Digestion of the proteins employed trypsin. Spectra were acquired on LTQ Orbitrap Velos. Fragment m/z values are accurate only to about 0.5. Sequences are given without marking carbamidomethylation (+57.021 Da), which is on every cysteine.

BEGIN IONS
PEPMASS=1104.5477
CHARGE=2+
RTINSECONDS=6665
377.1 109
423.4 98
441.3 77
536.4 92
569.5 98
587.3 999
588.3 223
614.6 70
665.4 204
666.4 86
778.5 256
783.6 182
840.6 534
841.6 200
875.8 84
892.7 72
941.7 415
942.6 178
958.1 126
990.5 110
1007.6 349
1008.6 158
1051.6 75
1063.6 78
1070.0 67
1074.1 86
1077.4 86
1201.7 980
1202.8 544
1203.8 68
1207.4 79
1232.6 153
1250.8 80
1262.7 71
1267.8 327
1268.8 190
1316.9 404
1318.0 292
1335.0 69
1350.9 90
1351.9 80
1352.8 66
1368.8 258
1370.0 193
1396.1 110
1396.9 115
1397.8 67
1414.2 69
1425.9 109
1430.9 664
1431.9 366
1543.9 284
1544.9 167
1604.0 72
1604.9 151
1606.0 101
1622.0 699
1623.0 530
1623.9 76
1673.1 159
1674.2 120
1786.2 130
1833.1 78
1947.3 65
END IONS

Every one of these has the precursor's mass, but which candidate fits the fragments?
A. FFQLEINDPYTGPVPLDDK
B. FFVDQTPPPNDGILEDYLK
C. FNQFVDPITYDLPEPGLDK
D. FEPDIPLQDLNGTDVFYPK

Answer: A, FFQLEINDPYTGPVPLDDK.

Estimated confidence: 0.99
Peaks accounted for: y5 587.3; y11 1201.7; b14 1622.0; y13 1430.9; y11 iso1 1202.8; y8 840.6; b14 iso1 1623.0; y9 941.7; y12 1316.9; y13 iso1 1431.9; b8 1007.6; b10 1267.8; y12 iso1 1318.0; y14 1543.9; b11 1368.8; b6 778.5; y5 iso1 588.3; b5 665.4; y8 iso1 841.6; b11 iso1 1370.0; b10 iso1 1268.8; y7 783.6; y9 iso1 942.6; y14 iso1 1544.9; y15 1673.1; b8 iso1 1008.6; b14-NH3 1604.9; y16 1786.2; y15 iso1 1674.2; b8-NH3 990.5; b12 1425.9; y3 377.1; b14-NH3 iso1 1606.0; y5-H2O 569.5; b3 423.4; b4 536.4; b11-H2O 1350.9; b5 iso1 666.4; b10-NH3 1250.8; b14-H2O 1604.0; b7 892.7; b17 1947.3